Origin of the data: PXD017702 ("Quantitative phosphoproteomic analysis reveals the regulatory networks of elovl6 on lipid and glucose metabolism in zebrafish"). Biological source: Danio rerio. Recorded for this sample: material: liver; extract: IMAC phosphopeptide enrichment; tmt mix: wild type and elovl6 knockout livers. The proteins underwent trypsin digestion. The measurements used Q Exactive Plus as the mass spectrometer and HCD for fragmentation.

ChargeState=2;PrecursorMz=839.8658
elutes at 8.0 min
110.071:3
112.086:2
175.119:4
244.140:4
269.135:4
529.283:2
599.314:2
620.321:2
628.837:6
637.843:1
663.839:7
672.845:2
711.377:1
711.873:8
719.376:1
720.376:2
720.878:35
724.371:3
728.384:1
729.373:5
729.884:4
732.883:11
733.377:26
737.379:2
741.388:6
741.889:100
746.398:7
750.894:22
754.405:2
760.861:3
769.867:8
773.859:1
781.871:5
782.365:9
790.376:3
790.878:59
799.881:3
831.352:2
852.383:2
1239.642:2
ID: [TMT6plex]-GGAGAGES[Phospho]RERS[Phospho]R
Posterior probability: 90%
Could also be: none found
Mods: a TMT 6/10/11-plex tag on the N-terminus, phosphorylation on S8 and phosphorylation on S12
Chemical formula: C56[13C]4H106N23[15N]O28P2
Theoretical neutral mass: 1677.7188 Da
Precursor mass error: -1.1 ppm
Share of listed intensity explained: 22%
Bond coverage: 2 of 12
From protein: U1 small nuclear ribonucleoprotein 70 kDa (snrnp70, Q6DRE8)
Location: 291-303
Species: Danio rerio
Neutral mass: 1677.717 Da
Fragment assignments: 175.119 is y1, 729.373 is b7, 244.140 is y2-H3PO4, 529.283 is y4-H3PO4, 852.383 is y6-H3PO4, 1239.642 is b11-H3PO4, 620.321 is b11-H3PO4^2, 790.878 is p-H3PO4^2, 831.352 is p-NH3^2, 112.086 is immonium R-NH3